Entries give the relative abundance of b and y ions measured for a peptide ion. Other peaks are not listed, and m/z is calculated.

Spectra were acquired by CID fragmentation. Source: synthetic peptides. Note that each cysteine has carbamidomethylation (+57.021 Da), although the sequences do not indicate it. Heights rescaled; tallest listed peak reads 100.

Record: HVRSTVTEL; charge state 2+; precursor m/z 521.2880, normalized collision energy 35
910.474|6.4 "b_8"
904.510|4.8 "y_8"
805.441|12.6 "y_7"
781.432|10.6 "b_7"
680.384|18.8 "b_6"
649.340|0.3 "y_6"
581.315|2.0 "b_5"
562.308|0.1 "y_5"
480.268|0.7 "b_4"
461.261|0.8 "y_4"
455.741|100.0 "b_8^2"
452.759|0.1 "y_8^2"
393.236|1.9 "b_3"
391.219|14.1 "b_7^2"
362.192|4.1 "y_3"
340.696|4.5 "b_6^2"
291.161|0.3 "b_5^2"
261.145|1.9 "y_2"
237.135|5.3 "b_2"

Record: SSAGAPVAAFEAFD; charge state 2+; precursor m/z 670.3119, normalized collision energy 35
1206.579|4.5 "b_13"
1165.552|1.5 "y_12"
1094.515|13.0 "y_11"
1059.510|35.7 "b_12"
1037.494|3.5 "y_10"
988.473|20.0 "b_11"
966.457|100.0 "y_9"
869.404|5.2 "y_8"
859.431|32.7 "b_10"
770.336|56.7 "y_7"
712.362|51.3 "b_9"
699.298|36.2 "y_6"
628.261|81.0 "y_5"
570.288|46.2 "b_7"
481.193|23.7 "y_4"
471.220|3.6 "b_6"
374.167|27.4 "b_5"
352.150|8.8 "y_3"
303.130|1.6 "b_4"
281.113|13.6 "y_2"
246.108|2.7 "b_3"

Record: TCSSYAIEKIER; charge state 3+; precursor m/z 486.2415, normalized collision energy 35
1153.556|0.1 "b_10"
1108.600|0.1 "y_9"
1040.472|0.1 "b_9"
1021.568|0.6 "y_8"
912.377|0.2 "b_8"
858.504|0.4 "y_7"
787.467|1.8 "y_6"
783.334|0.3 "b_7"
678.335|16.4 "y_11^2"
674.383|3.2 "y_5"
670.250|2.5 "b_6"
641.803|1.4 "b_11^2"
599.213|86.2 "b_5"
598.320|100.0 "y_10^2"
577.282|0.8 "b_10^2"
554.803|14.5 "y_9^2"
545.341|3.0 "y_4"
520.740|0.2 "b_9^2"
511.287|3.9 "y_8^2"
436.150|0.9 "b_4"
429.756|5.1 "y_7^2"
417.246|3.6 "y_3"
394.237|2.2 "y_6^2"
349.118|1.5 "b_3"
337.695|1.3 "y_5^2"
304.162|2.4 "y_2"
273.174|1.0 "y_4^2"
262.086|16.3 "b_2"
209.126|0.3 "y_3^2"
175.119|2.0 "y_1"

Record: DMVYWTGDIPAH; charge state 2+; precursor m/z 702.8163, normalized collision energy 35
1289.598|0.3 "y_11"
1249.556|15.5 "b_11"
1178.519|2.3 "b_10"
1158.558|9.0 "y_10"
1081.466|97.5 "b_9"
1059.489|81.2 "y_9"
968.382|20.5 "b_8"
896.426|89.5 "y_8"
853.355|9.5 "b_7"
796.333|44.9 "b_6"
710.347|46.5 "y_7"
695.286|40.6 "b_5"
645.303|42.9 "y_11^2"
609.299|87.5 "y_6"
579.783|32.1 "y_10^2"
552.278|20.2 "y_5"
530.248|12.3 "y_9^2"
509.206|31.9 "b_4"
448.717|2.4 "y_8^2"
437.251|24.3 "y_4"
346.143|42.3 "b_3"
324.167|100.0 "y_3"
305.153|1.0 "y_6^2"
247.075|25.0 "b_2"
227.114|5.5 "y_2"

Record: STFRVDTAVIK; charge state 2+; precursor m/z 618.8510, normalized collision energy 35
1090.589|50.9 "b_10"
1048.615|1.1 "y_9"
977.505|100.0 "b_9"
901.547|1.0 "y_8"
878.437|34.7 "b_8"
807.400|3.6 "b_7"
745.445|3.8 "y_7"
706.352|58.2 "b_6"
646.377|3.3 "y_6"
591.325|3.7 "b_5"
575.335|1.5 "y_10^2"
545.798|1.3 "b_10^2"
531.350|49.1 "y_5"
524.811|7.8 "y_9^2"
492.257|2.7 "b_4"
489.256|4.6 "b_9^2"
439.722|6.1 "b_8^2"
430.302|7.6 "y_4"
404.203|0.7 "b_7^2"
373.226|0.5 "y_7^2"
359.265|5.9 "y_3"
353.680|0.1 "b_6^2"
336.155|0.6 "b_3"
296.166|0.1 "b_5^2"
260.197|22.9 "y_2"
189.087|0.6 "b_2"

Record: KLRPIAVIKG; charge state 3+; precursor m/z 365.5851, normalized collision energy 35
891.614|0.1 "b_8"
778.530|1.8 "b_7"
697.461|0.7 "y_7"
679.461|0.5 "b_6"
608.424|0.3 "b_5"
600.408|0.3 "y_6"
510.358|1.1 "b_9^2"
495.340|0.2 "b_4"
487.324|5.4 "y_5"
483.827|100.0 "y_9^2"
446.311|10.2 "b_8^2"
427.285|8.6 "y_8^2"
416.287|5.3 "y_4"
398.287|1.0 "b_3"
389.769|5.6 "b_7^2"
349.234|1.8 "y_7^2"
317.218|6.2 "y_3"
304.716|1.2 "b_5^2"
248.174|0.1 "b_4^2"
244.166|0.8 "y_5^2"
242.186|3.2 "b_2"
208.647|1.5 "y_4^2"
204.134|5.0 "y_2"
199.647|0.1 "b_3^2"
159.113|0.1 "y_3^2"
102.571|0.1 "y_2^2"

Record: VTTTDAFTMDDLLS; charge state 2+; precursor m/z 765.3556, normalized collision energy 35
1430.635|1.2 "y_13"
1424.661|3.2 "b_13"
1329.588|0.7 "y_12"
1311.577|100.0 "b_12"
1228.540|2.3 "y_11"
1198.493|11.8 "b_11"
1127.493|4.3 "y_10"
1083.466|11.6 "b_10"
1012.466|11.2 "y_9"
968.439|41.2 "b_9"
941.428|30.0 "y_8"
837.399|24.2 "b_8"
794.360|74.4 "y_7"
693.312|32.2 "y_6"
589.283|17.9 "b_6"
562.272|19.4 "y_5"
518.246|8.8 "b_5"
447.245|3.0 "y_4"
403.219|5.4 "b_4"
332.218|10.4 "y_3"
302.171|2.9 "b_3"
219.134|3.3 "y_2"

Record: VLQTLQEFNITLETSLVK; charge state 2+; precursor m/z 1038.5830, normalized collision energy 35
1977.090|0.1 "y_17"
1930.053|2.5 "b_17"
1864.006|0.7 "y_16"
1830.985|1.7 "b_16"
1735.948|15.3 "y_15"
1717.901|2.9 "b_15"
1634.900|10.5 "y_14"
1630.869|7.5 "b_14"
1529.821|10.8 "b_13"
1521.816|96.4 "y_13"
1400.778|10.6 "b_12"
1393.757|64.2 "y_12"
1287.694|14.0 "b_11"
1264.715|75.9 "y_11"
1186.647|62.0 "b_10"
1117.646|61.2 "y_10"
1073.563|10.7 "b_9"
1003.603|32.6 "y_9"
989.049|1.9 "y_17^2"
959.520|18.8 "b_8"
890.519|100.0 "y_8"
868.477|1.1 "y_15^2"
812.451|15.7 "b_7"
789.472|28.2 "y_7"
761.412|1.7 "y_13^2"
697.382|0.5 "y_12^2"
683.409|11.1 "b_6"
676.388|33.5 "y_6"
559.327|0.3 "y_10^2"
555.350|18.1 "b_5"
547.345|20.7 "y_5"
502.305|0.9 "y_9^2"
446.297|11.9 "y_4"
442.266|6.5 "b_4"
359.265|2.6 "y_3"
341.218|4.7 "b_3"